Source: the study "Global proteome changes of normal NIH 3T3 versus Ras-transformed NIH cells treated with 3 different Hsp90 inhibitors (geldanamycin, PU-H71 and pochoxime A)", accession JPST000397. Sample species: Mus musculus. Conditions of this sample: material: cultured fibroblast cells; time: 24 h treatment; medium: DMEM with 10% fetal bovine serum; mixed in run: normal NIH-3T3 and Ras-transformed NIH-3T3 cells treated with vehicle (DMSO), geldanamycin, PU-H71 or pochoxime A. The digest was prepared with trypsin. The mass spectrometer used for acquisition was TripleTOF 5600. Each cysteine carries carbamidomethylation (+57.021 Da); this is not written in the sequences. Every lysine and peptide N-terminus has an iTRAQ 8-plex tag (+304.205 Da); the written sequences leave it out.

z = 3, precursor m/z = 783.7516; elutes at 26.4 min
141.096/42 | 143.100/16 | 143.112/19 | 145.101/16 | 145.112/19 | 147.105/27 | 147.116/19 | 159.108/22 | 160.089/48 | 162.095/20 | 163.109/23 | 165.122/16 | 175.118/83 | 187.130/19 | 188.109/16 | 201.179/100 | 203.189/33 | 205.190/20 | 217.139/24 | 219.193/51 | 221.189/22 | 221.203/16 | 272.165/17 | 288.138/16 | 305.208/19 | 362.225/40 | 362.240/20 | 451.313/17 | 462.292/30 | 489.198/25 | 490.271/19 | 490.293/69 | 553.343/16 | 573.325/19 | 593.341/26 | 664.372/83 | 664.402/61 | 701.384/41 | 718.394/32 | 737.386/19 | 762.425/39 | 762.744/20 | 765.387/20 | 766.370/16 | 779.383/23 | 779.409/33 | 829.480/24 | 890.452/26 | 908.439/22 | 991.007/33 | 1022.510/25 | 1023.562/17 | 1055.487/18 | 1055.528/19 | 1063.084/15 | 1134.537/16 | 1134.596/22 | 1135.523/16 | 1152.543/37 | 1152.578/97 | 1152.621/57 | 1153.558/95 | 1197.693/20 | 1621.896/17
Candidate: GQM[+15.9949]QKPFEDASFALR
Probability: 99%
Precursor mass error: -3.3 ppm
Explained intensity: 36%
Bond coverage: 10 of 14
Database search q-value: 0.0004
Taxon: Mus musculus
Observed mass: 2348.233 Da
Order not shown by the fragments: M3-Q4, S11-L14
Interpreted peaks: y1 (175.118), b1 (362.240), a2 (462.292), int PFED (489.198), b2 (490.293), y5 (593.341), y6 (664.372), b4-CH4SO (701.384), parent-CH4SO^3 (762.425), b4 (765.387), y7 (779.409), y8-H2O (890.452), y8 (908.439), b13-H2O^2 (1022.510), y9 (1055.528), y10-H2O (1134.537), y10-NH3 (1135.523), y10 (1152.578), b5 (1197.693)